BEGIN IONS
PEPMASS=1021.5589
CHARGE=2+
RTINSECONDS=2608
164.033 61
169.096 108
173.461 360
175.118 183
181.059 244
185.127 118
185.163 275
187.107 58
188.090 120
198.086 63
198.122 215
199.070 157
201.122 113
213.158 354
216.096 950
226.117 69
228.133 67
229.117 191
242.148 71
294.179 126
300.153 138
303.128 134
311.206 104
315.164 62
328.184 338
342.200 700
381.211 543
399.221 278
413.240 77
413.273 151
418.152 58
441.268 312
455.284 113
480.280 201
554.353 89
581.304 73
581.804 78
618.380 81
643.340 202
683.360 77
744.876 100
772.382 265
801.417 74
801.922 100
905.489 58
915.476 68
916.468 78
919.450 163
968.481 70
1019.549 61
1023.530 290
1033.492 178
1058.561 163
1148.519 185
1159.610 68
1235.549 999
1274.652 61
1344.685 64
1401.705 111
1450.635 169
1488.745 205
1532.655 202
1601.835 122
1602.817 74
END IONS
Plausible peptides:
1) LVEVISGANTPDEVKETIK (secure)
Explained intensity: 38%
Backbone bonds with an ion: 9 of 18
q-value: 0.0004
Stretches of unproven order: L1-V2, A8-N9, P11-V14, K15-K19
Labelled peaks: 185.16 a2; 198.09 internal SGA-H2O; 213.16 b2; 216.10 internal SGA; 328.18 internal VEV; 342.20 b3; 413.27 a4; 441.27 b4; 554.35 b5; 618.38 y5; 744.88 y14++; 801.42 y15++; 801.92 y15++ isotope; 915.48 y17++; 1058.56 y9; 1159.61 y10; 1344.69 y12; 1401.71 y13; 1488.75 y14; 1601.84 y15

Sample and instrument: Recorded for this sample: organism: mouse gut microbiome with Escherichia coli spike-in; material: feces peptides spiked with E. coli peptides; treatment: 13C-labeled E. coli peptide spike-in; dose: 50 atom% 13C. Proteins were cut into peptides with trypsin. Peptides were fragmented with HCD and the spectra were recorded on Orbitrap Fusion.